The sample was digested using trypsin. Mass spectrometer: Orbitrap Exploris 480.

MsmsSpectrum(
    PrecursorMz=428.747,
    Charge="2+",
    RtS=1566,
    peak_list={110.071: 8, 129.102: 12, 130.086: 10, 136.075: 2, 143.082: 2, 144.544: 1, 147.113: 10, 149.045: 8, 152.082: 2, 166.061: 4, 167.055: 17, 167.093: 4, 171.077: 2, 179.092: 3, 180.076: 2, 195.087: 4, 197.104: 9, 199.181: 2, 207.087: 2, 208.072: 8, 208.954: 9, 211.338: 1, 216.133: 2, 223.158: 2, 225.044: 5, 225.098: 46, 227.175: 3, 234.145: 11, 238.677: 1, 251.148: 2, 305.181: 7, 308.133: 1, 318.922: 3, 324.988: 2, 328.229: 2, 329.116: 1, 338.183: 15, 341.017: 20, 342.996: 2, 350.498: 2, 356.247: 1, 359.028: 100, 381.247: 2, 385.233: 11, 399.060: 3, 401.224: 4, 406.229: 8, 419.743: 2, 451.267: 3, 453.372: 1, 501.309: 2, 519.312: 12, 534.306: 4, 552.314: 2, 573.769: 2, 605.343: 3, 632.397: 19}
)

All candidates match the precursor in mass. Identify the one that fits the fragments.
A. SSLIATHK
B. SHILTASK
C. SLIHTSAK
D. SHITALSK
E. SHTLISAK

Choose B, SHILTASK. The b and y ions that match come to 2 for A, 11 for B, 6 for C, 7 for D and 6 for E.

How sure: confident
Fragment ions: 225.098 b2; 632.397 y6; 338.183 b3; 129.102 y1-18; 519.312 y5; 234.145 y2; 385.233 y7^2; 147.113 y1; 130.086 y1-17; 197.104 a2; 406.229 y4; 110.071 Imm-H; 305.181 y3; 534.306 b5-18; 605.343 b6-18; 451.267 b4; 227.175 internal IL; 419.743 parent-18^2; 207.087 b2-18; 216.133 y2-18; 199.181 internal IL-28; 552.314 b5; 251.148 internal HI